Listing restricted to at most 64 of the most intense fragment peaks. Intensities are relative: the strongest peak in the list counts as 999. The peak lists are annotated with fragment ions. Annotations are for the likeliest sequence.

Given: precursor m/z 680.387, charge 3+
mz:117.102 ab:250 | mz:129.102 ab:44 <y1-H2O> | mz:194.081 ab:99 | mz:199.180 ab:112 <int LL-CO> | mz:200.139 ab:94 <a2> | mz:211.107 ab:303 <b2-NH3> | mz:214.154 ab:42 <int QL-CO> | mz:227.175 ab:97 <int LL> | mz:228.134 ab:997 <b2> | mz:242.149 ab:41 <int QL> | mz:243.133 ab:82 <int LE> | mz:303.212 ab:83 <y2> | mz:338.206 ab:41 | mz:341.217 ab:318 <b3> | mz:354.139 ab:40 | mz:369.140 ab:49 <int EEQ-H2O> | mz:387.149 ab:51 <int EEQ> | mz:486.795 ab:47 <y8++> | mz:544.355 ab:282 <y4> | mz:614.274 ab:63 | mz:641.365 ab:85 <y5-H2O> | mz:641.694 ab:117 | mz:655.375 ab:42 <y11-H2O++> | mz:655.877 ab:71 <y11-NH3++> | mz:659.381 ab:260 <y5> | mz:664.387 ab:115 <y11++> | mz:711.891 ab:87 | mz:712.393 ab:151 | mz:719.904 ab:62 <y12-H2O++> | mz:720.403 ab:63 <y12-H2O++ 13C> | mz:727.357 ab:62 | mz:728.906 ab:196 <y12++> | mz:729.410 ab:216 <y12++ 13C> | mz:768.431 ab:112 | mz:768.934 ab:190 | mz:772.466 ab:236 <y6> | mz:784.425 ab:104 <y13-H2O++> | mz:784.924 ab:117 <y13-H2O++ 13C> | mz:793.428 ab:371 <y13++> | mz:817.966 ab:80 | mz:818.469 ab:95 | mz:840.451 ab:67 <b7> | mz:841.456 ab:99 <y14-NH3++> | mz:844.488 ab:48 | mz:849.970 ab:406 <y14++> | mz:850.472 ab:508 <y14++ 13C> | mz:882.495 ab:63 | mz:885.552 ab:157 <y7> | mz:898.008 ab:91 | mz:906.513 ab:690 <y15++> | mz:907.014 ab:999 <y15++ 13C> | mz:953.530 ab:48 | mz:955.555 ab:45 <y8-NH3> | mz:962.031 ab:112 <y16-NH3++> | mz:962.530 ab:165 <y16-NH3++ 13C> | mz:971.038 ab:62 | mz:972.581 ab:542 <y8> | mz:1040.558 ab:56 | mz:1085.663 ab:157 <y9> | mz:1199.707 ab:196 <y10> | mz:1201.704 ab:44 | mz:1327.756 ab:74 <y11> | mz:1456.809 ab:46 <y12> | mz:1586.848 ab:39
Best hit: VQLLEEQNLSLLDQLRK
Chance of being right: 0.99
Calculated mass: 2038.1423 Da
Explained intensity: 83%
Taxon: Homo sapiens
Residues the ladder does not order: V1-Q2, Q14-L15, R16-K17

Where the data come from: Organism of origin: Homo sapiens. The protease used was trypsin. Which fragmentation method? HCD.